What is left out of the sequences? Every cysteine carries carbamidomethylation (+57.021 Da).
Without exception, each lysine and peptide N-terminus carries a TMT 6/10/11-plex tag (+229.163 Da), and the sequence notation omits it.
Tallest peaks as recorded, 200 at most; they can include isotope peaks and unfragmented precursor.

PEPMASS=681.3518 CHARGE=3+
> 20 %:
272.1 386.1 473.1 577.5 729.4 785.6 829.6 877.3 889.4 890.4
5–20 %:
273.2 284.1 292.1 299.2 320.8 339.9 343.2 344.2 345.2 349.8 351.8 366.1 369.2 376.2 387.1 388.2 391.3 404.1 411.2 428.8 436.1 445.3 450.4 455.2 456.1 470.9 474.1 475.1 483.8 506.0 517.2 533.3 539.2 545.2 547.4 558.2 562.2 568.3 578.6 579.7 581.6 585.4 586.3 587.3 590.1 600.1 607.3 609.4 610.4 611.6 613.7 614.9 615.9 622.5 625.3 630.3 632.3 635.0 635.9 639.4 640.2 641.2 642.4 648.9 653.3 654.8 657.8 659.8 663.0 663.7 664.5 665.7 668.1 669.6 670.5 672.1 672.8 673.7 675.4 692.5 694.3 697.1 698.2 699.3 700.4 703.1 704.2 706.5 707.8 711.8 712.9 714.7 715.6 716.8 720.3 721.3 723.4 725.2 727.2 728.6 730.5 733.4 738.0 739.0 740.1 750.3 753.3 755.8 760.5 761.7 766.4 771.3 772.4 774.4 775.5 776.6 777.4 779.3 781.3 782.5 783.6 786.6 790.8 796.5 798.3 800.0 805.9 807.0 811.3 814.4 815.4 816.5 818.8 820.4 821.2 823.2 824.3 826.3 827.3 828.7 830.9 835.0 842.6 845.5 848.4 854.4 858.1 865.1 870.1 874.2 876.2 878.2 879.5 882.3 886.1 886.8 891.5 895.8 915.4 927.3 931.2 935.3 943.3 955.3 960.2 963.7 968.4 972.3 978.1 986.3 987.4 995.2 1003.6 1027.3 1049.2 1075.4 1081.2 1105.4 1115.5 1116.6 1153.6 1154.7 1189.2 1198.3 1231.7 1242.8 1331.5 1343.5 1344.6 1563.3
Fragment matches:
272.1 y2
386.1 y3
473.1 y4
586.3 y5
699.3 y6
814.4 y7
1153.6 y10
577.5 y10++
343.2 b1
889.4 b6
986.3 b7
1115.5 b8
614.9 b9++
1343.5 b10
672.8 b10++
785.6 b12++
886.1 b14++
455.2 y4-H2O or y8-H2O++
568.3 y10-H2O++ or y5-H2O
675.4 prec-H2O+++
815.4 y7 M+1
1344.6 b10 M+1
Suggested sequence: LMDNGEPELDIISNPR (almost certain, 99%)
PTMs: only the fixed ones
Molecular formula: C84[13C]4H145N22[15N]O30S
Share of listed intensity explained: 22%
Backbone bonds with an ion: 10 of 15
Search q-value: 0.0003
Protein match: ATPase MORC2 (MORC2, Q9Y6X9)
Position in protein: 206-221
Organism: Homo sapiens
Precursor neutral mass: 2041.034 Da

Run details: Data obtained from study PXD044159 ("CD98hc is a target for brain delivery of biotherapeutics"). Species sampled: Homo sapiens. Peptides were generated by digestion with trypsin. For these measurements the instrument was Orbitrap Fusion and fragmentation was done by CID. Fragment tolerance: 0.5 m/z.